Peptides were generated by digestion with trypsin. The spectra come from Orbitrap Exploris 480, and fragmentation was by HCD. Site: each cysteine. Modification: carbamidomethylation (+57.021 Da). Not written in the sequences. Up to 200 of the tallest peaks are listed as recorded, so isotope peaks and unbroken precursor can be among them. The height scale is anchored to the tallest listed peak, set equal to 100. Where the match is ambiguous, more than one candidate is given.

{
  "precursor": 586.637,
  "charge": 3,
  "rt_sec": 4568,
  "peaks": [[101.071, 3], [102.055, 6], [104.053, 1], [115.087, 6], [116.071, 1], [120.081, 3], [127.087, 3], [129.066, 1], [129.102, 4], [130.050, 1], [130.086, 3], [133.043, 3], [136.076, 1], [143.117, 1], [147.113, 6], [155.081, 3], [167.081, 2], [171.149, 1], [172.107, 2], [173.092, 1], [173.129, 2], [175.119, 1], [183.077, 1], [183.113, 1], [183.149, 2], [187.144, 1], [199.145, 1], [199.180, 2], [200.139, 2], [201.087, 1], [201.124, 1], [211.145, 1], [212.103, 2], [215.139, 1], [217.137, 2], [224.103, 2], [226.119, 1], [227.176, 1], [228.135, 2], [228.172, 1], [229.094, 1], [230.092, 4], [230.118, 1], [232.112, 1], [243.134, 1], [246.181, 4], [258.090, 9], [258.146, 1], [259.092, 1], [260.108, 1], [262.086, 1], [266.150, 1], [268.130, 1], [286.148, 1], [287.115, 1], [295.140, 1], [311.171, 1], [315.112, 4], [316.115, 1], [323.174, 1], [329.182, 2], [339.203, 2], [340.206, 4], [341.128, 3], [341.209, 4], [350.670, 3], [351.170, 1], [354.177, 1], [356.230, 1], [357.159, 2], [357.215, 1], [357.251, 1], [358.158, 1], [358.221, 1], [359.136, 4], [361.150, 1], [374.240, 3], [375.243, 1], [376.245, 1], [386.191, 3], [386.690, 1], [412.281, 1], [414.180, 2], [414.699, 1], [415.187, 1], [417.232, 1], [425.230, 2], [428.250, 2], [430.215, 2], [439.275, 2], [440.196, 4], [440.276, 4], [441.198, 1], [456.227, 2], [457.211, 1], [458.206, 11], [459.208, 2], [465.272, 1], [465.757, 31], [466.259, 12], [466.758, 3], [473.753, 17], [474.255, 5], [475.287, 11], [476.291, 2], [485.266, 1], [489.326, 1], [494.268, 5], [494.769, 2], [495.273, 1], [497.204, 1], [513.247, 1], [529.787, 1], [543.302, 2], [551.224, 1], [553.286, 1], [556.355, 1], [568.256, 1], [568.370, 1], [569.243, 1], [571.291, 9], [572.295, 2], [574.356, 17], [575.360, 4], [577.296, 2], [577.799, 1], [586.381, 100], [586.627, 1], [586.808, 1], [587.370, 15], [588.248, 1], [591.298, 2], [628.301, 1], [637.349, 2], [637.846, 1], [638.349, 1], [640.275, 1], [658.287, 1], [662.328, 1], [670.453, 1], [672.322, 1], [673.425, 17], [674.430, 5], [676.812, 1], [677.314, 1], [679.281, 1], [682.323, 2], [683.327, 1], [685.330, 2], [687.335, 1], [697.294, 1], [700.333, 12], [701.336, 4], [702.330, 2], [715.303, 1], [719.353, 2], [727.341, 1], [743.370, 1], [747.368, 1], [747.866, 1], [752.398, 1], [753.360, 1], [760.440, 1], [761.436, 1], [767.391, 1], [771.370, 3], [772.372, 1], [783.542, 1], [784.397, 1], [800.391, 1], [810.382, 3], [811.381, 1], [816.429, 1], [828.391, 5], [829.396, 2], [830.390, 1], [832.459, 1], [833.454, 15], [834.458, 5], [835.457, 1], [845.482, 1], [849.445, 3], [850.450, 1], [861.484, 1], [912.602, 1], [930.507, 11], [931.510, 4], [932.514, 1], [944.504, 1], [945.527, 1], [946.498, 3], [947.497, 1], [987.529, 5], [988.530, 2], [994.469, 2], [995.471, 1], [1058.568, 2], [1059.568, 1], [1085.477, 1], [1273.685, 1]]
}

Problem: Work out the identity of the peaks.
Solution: [(147.11, "y(1)"), (246.18, "y(2)"), (374.24, "y(3)"), (475.29, "y(4)"), (574.36, "y(5)"), (673.43, "y(6)"), (833.45, "y(7)"), (417.23, "y(7)^2"), (930.51, "y(8)"), (465.76, "y(8)^2"), (987.53, "y(9)"), (494.27, "y(9)^2"), (1058.57, "y(10)"), (529.79, "y(10)^2"), (258.09, "b(2)"), (359.14, "b(3)"), (458.21, "b(4)"), (571.29, "b(5)"), (700.33, "b(6)"), (771.37, "b(7)"), (828.39, "b(8)"), (1085.48, "b(10)"), (129.10, "y(1)-H2O"), (130.09, "y(1)-NH3"), (228.17, "y(2)-H2O"), (356.23, "y(3)-H2O"), (357.22, "y(3)-NH3"), (816.43, "y(7)-NH3"), (485.27, "y(9)-H2O^2"), (341.13, "b(3)-H2O"), (440.20, "b(4)-H2O"), (553.29, "b(5)-H2O"), (682.32, "b(6)-H2O"), (753.36, "b(7)-H2O"), (810.38, "b(8)-H2O"), (430.22, "a(4)"), (743.37, "a(7)"), (800.39, "a(8)"), (127.09, "GP-CO internal"), (129.07, "AG internal"), (155.08, "GP internal"), (171.15, "VV-CO internal"), (173.09, "EA-CO internal"), (173.13, "TV-CO internal"), (183.08, "EA-H2O internal"), (183.11, "TV-H2O internal"), (199.15, "VV internal"), (200.14, "QV-CO internal"), (201.09, "EA internal"), (201.12, "TV internal"), (215.14, "IE-CO internal"), (226.12, "AGP internal"), (228.14, "QV internal"), (232.11, "CV-CO internal"), (243.13, "IE internal"), (260.11, "CV internal"), (262.09, "CT internal"), (311.17, "VTQ-H2O internal"), (315.11, "GPC internal"), (329.18, "VTQ internal"), (357.16, "PCV internal"), (414.18, "GPCV internal"), (428.25, "VVTQ internal"), (456.23, "PCVV internal"), (685.33, "PCVVTQ internal"), (101.07, "immonium Q"), (102.06, "immonium E"), (133.04, "immonium C(cam)"), (259.09, "b(2) isotope"), (316.12, "GPC internal isotope"), (375.24, "y(3) isotope"), (415.19, "GPCV internal isotope"), (441.20, "b(4)-H2O isotope"), (459.21, "b(4) isotope"), (466.26, "y(8)^2 isotope"), (466.76, "y(8)^2 2nd isotope"), (476.29, "y(4) isotope"), (494.77, "y(9)^2 isotope"), (495.27, "y(9)^2 2nd isotope"), (572.30, "b(5) isotope"), (575.36, "y(5) isotope"), (674.43, "y(6) isotope"), (683.33, "b(6)-H2O isotope"), (701.34, "b(6) isotope"), (772.37, "b(7) isotope"), (811.38, "b(8)-H2O isotope"), (829.40, "b(8) isotope"), (834.46, "y(7) isotope"), (835.46, "y(7) 2nd isotope"), (931.51, "y(8) isotope"), (932.51, "y(8) 2nd isotope"), (988.53, "y(9) isotope"), (1059.57, "y(10) isotope")]

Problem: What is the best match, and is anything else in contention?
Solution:
1. PCTVIEAGPCVVTQVK (confidence 0.99)